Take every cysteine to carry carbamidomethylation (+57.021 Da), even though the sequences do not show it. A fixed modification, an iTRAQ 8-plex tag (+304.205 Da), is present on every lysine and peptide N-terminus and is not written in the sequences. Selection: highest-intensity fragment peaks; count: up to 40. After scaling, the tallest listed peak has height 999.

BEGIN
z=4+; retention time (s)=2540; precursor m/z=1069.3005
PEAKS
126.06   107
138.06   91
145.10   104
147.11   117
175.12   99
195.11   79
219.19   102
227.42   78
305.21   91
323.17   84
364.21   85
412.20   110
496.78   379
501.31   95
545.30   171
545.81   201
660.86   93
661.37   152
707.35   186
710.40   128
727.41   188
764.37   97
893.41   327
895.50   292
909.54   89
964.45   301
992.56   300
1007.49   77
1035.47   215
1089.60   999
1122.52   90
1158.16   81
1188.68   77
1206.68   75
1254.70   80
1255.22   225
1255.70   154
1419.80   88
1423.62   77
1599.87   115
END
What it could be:
1. SEGEGEAASADDGTANPPGAGPKPWQVPPPAPEVQVR	highly likely
Calculated monoisotopic mass: 4273.1501 Da
Share of listed intensity explained: 75%
Backbone bonds with an ion: 17 of 36
Taxon: Capra hircus
Residues whose order the peaks leave open: S1-E4, A10-D12, G13-N16, P17-G21, P22-K23, P24-Q26, P30-A31, P32-E33, V34-V36
Fragment assignments: {"y1+": 175.12, "int PP": 195.11, "int PPGA": 323.17, "y6++": 364.21, "int PWQ": 412.20, "y9++": 496.78, "y4+": 501.31, "y10++": 545.30, "y10++ iso1": 545.81, "b4+": 707.35, "y16+++": 710.40, "y6+": 727.41, "b5+": 764.37, "b6+": 893.41, "y8+": 895.50, "b7+": 964.45, "y9+": 992.56, "a8+": 1007.49, "b8+": 1035.47, "y10+": 1089.60, "b9+": 1122.52, "y11+": 1188.68, "y21++": 1254.70, "b12+": 1423.62, "y14+": 1599.87}

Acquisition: The sample analysed here came from Capra hircus. Conditions of this sample: strain: Anhui white goat; material: ovary; itraq mix: prepubertal and pubertal ovaries. Protease for the digest: trypsin. The instrument in this experiment was Q Exactive HF.